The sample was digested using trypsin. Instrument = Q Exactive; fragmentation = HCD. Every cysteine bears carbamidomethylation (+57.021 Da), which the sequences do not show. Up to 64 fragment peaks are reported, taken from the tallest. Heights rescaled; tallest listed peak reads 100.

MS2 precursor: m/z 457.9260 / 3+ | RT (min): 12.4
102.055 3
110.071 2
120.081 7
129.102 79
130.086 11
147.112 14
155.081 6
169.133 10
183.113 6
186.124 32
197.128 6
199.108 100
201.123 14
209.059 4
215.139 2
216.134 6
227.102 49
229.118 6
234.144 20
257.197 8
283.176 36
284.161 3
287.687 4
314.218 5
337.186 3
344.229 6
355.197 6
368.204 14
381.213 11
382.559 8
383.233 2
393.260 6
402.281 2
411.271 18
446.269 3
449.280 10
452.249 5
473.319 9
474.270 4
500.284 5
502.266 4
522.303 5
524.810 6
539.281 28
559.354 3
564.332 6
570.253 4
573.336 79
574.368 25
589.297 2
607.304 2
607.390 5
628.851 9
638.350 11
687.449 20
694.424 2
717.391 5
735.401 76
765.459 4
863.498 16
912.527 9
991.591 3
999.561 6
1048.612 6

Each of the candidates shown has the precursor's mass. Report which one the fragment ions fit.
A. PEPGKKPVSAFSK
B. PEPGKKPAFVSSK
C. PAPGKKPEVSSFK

Selected: A, PEPGKKPVSAFSK.

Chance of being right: 99%
Marked peaks:
a2	199.108
y1-H2O	129.102
y11++	573.336
y7	735.401
b2	227.102
int(PGK)	283.176
int(GK)	186.124
y5	539.281
y2	234.144
int(PGKK)	411.271
y8	863.498
y7++	368.204
y1	147.112
y1-NH3	130.086
y3	381.213
y6	638.350
int(PV-CO)	169.133
y12-H2O++	628.851
int(KK)	257.197
y11+++	382.559
imm(F)	120.081
y11-H2O++	564.332
int(PVSA)	355.197
y10	1048.612
y2-H2O	216.134
int(PV)	197.128
int(PG)	155.081
y10++	524.810
b7-NH3	717.391
y4	452.249
int(PGKKPV)	607.390
int(GKK)	314.218
int(PVSAF)	502.266
imm(E)	102.055
y9	991.591
int(PVS)	284.161
int(PVSAFS)	589.297
Likely interfering peptide: EVITAVRK/2 at m/z 458.28, with b2 229.118, y3 402.281, y4 473.319, y5 574.368, y6 687.449